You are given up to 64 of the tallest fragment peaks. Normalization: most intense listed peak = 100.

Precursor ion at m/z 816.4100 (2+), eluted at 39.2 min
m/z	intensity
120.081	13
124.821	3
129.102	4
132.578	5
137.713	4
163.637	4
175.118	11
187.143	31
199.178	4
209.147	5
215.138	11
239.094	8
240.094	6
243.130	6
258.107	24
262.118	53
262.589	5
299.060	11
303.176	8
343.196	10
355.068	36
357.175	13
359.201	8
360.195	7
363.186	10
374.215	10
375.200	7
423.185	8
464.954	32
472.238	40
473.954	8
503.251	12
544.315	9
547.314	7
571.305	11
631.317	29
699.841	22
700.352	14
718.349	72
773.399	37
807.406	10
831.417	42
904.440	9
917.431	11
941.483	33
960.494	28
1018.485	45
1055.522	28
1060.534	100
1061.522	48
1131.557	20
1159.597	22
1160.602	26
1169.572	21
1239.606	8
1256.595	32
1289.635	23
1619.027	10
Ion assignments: 175.118: y1 +R, 303.176: y2 +Q, 374.215: y3 +A, 503.251: y4 +E, 631.317: y5 +Q, 718.349: y6 +S, 831.417: y7 +L, 1061.522: y9 +TQ[Deamidated], 1160.602: y10 +V, 1289.635: y11 +E, 215.138: b2 +TL, 343.196: b3 +Q, 472.238: b4 +E, 571.305: b5 +V, 700.352: y12-H2O^2, 187.143: a2, 807.406: precursor-H2O^2, 357.175: int QEV
Sequences that fit:
#1 TLQEVTQ[Deamidated]LSQEAQR (very high)
PTMs: deamidation on Q7
Molecular formula: C67H114N20O27
Calculated mass: 1630.8162 Da
Intensity explained: 37%
Backbone bonds with an ion: 11 of 13
Taxon: Homo sapiens
Stretches of unproven order: T1-L2, T6-Q7

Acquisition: Biological source: Homo sapiens. Enzyme used for proteolysis: trypsin. MS2 fragmentation method: HCD.